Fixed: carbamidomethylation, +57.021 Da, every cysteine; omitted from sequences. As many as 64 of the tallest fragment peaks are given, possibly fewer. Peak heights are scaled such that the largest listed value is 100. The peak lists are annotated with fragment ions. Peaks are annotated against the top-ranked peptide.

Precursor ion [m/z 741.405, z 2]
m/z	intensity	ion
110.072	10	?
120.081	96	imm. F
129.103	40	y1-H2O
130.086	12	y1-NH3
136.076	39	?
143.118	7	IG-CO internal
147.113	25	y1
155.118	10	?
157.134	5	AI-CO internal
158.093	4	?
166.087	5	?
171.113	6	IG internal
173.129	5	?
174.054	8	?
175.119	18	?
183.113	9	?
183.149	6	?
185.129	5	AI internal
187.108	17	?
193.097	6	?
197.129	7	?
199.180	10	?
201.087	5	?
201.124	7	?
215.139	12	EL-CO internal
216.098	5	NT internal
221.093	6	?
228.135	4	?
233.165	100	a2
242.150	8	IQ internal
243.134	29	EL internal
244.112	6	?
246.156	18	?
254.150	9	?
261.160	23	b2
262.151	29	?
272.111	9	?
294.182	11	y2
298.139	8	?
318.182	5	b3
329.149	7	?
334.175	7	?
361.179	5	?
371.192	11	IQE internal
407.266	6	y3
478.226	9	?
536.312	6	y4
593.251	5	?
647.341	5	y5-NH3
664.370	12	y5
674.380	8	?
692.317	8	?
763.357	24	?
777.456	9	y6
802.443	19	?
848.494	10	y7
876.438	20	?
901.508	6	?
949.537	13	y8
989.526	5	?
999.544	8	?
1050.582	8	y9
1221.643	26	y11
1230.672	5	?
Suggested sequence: FIGNTTAIQELFK 99%
Modified residues: none
Formula: C69H108N16O20
Calculated monoisotopic mass: 1480.7926 Da
Peptide ends: one end was not made by the enzyme

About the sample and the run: Species in the dataset: Spodoptera frugiperda and Trichoplusia ni. Experimental condition: strain: Sf21; material: cells; extract: tryptic peptides, high pH reversed-phase prefractionated; method: MaxQuant Andromeda peak list, HCD FTMS. Digestion was done with trypsin. Where isotope peaks gave a fragment's charge, it was converted to its singly charged m/z.